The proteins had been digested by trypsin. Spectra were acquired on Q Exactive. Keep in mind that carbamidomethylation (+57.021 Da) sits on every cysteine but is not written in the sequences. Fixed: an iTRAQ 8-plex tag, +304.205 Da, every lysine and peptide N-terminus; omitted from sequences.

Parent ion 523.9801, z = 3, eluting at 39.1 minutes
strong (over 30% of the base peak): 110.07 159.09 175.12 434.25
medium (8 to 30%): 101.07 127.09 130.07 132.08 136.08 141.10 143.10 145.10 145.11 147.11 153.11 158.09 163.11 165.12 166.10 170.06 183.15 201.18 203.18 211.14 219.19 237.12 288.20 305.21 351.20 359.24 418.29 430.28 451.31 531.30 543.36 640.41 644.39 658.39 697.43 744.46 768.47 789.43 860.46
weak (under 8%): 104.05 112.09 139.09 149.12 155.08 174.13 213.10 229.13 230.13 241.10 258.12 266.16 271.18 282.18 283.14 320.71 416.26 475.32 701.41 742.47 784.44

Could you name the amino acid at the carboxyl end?
Arginine, R.

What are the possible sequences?
1. EPLGTAGPLALAR (high)

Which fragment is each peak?
175.12 -> y1+, 359.24 -> y3+, 430.28 -> y4+, 543.36 -> y5+, 640.41 -> y6+, 320.71 -> y6++, 697.43 -> y7+, 768.47 -> y8+, 434.25 -> b1+, 531.30 -> b2+, 644.39 -> b3+, 701.41 -> b4+, 158.09 -> y1-NH3+, 229.13 -> y2-NH3+, 784.44 -> b5-H2O+, 282.18 -> int. PLA, 112.09 -> immonium R-NH3, 305.21 -> intact tag

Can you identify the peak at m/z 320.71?
m/z 320.71 = y6++; the last 6 residues (PLALAR), charge 2+.

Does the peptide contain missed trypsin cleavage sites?
No site was missed.

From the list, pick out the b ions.
b1, b2, b3 and b4.

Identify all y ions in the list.
y1, y3, y4, y5, y6, y7 and y8.